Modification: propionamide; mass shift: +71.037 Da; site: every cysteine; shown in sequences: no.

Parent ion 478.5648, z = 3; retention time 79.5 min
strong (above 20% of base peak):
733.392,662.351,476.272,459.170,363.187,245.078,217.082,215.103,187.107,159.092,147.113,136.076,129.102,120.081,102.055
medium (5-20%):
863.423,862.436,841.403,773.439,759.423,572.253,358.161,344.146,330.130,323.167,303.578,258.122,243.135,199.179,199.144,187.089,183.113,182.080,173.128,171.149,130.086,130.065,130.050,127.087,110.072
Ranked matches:
1. DVDEIEAWISEK - very strong, 99%
Formula: C63H96N14O24 | Precursor error: +0.3 ppm | Intensity explained: 75% | Cleavages seen: 9 of 11 | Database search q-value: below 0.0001 | Precursor neutral mass: 1432.673 Da | Order not shown by the fragments: D1-V2, S10-E11
Fragment matches:
imm(E): 102.055
y_1-H2O: 129.102
y_1-NH3: 130.086
y_1: 147.113
imm(W): 159.092
a_2: 187.107
b_2: 215.103
int SE: 217.082
int EI: 243.135
int DE: 245.078
int AW: 258.122
y_5-NH3^2+: 323.167
b_3: 330.130
int VDE: 344.146
int DEI: 358.161
y_3: 363.187
b_4: 459.170
y_4: 476.272
b_5: 572.253
y_5: 662.351
y_6: 733.392
y_7: 862.436

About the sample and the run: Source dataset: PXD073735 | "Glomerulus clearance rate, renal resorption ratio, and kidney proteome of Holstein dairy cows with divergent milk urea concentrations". Sample origin: Bos taurus. Enzyme: trypsin. Run on Q Exactive HF.